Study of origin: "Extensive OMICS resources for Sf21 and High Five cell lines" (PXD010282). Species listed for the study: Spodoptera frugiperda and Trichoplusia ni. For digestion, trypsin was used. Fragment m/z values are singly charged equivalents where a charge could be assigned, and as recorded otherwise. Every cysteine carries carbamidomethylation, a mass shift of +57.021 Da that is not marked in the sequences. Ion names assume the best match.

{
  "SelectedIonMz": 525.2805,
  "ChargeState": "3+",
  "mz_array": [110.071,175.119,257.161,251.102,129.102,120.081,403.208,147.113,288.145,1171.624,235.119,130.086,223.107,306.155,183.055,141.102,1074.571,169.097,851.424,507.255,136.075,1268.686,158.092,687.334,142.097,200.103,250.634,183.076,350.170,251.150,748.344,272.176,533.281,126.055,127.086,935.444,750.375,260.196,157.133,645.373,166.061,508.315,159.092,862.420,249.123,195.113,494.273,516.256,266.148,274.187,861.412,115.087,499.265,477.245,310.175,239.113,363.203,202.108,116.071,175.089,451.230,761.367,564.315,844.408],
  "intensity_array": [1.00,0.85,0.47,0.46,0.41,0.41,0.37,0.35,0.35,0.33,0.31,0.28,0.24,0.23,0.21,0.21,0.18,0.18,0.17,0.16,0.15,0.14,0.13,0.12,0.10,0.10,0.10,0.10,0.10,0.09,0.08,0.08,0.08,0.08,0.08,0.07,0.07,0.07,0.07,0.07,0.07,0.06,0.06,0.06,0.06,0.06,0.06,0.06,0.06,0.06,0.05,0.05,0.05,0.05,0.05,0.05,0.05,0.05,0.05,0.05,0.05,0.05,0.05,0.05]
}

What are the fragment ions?
147.11 y1 +K
260.20 y2 +L
508.32 y4 +TF
645.37 y5 +H
1074.57 y9
1171.62 y10 +P
1268.69 y11 +P
235.12 b2 +HP
306.16 b3 +A
403.21 b4 +P
202.11 b4²⁺
250.63 b5²⁺ +P
129.10 y1-H2O
130.09 y1-NH3
288.15 b3-H2O
141.10 internal PA-CO
169.10 internal PA
195.11 internal PP
239.11 internal HT
249.12 internal TF
266.15 internal PAP
363.20 internal PAPP
477.25 internal PPPAN
499.27 internal HTFL
110.07 imm H
120.08 imm F

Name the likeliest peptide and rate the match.
* HPAPPPANFHTFLK (prob. 0.99)

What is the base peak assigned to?
m/z 110.071 represents imm H, namely the immonium ion of histidine.

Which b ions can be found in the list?
b2, b3, b4 and b5.

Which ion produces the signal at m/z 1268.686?
The ion y11 accounts for m/z 1268.686: the last 11 residues (PPPANFHTFLK), charge 1+.